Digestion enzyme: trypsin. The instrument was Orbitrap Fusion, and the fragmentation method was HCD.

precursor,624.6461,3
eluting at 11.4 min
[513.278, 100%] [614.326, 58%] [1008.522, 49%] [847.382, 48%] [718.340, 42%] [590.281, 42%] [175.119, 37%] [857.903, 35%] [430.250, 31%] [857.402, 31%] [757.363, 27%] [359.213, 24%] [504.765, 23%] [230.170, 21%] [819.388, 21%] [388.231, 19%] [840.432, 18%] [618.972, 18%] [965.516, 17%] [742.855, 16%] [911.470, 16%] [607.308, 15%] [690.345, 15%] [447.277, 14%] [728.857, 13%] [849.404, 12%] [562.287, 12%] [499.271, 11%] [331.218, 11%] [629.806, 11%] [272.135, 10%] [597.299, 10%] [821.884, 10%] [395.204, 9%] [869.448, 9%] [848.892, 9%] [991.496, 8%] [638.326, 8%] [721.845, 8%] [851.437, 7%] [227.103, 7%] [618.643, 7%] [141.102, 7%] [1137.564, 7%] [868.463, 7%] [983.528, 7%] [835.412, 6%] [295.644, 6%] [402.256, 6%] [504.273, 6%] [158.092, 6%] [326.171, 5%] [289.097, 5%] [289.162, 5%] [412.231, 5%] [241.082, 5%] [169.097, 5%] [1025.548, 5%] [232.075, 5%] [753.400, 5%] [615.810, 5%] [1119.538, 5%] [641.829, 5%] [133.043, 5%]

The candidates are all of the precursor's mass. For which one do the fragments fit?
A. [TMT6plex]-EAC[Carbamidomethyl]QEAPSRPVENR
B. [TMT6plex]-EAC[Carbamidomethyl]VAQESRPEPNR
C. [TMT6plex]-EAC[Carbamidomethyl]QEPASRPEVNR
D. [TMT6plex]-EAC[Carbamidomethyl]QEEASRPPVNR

C = [TMT6plex]-EAC[Carbamidomethyl]QEPASRPEVNR. Matching the b and y ions to the spectrum gives 15 for A, 9 for B, 17 for C and 15 for D.

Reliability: 99%
Peak labels: imm(C(cam)) = 133.043 | internal-PA-CO = 141.102 | y1-NH3 = 158.092 | internal-PA = 169.097 | y1 = 175.119 | internal-EP = 227.103 | tag ion = 230.170 | internal-AC[Carbamidomethyl] = 232.075 | y2-NH3 = 272.135 | internal-C[Carbamidomethyl]Q = 289.097 | y2 = 289.162 | internal-PEV = 326.171 | a1 = 331.218 | b1 = 359.213 | y3 = 388.231 | a2 = 402.256 | internal-PASR = 412.231 | b2 = 430.250 | y9-H2O++ = 504.273 | y9-NH3++ = 504.765 | y9++ = 513.278 | a3 = 562.287 | b3 = 590.281 | y5-NH3 = 597.299 | y5 = 614.326 | precursor-H2O+++ = 618.643 | precursor-NH3+++ = 618.972 | b9++ = 629.806 | internal-PASRPE = 638.326 | y11++ = 641.829 | a4 = 690.345 | b4 = 718.340 | y12++ = 721.845 | b11++ = 742.855 | y6-NH3 = 753.400 | y13++ = 757.363 | a5 = 819.388 | y7-NH3 = 840.432 | b5 = 847.382 | b13++ = 849.404 | y8-NH3 = 911.470 | y9-NH3 = 1008.522 | y9 = 1025.548 | y10-NH3 = 1137.564